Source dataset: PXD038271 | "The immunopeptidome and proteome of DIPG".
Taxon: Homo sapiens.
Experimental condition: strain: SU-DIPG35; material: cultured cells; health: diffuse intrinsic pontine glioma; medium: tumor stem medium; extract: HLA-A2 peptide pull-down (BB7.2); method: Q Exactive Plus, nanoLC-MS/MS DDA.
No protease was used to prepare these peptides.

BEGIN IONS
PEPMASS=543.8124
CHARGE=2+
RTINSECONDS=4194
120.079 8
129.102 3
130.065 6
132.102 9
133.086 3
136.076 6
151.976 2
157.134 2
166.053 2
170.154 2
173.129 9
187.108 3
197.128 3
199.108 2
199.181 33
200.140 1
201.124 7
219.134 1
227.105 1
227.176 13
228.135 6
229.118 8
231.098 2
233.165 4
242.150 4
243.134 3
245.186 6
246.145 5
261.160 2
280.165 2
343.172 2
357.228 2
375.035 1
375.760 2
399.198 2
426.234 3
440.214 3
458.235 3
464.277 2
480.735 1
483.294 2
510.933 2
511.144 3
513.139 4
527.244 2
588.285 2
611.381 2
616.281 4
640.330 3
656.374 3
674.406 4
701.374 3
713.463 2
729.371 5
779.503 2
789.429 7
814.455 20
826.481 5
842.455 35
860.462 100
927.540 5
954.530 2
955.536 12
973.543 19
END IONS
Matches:
1) LLADRSWLL, probability 0.99
Modifications: none | Precursor error: -12.0 ppm | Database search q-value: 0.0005 | Order not fixed by the main ion series: R5-S6
Fragment ions: y1 at 132.102, a2 at 199.181, b2 at 227.176, y2 at 245.186, internal-ADR at 343.172, b6 at 656.374, y5 at 674.406, y6 at 789.429, a7 at 814.455, b7 at 842.455, y7 at 860.462, a8 at 927.540, b8 at 955.536, y8 at 973.543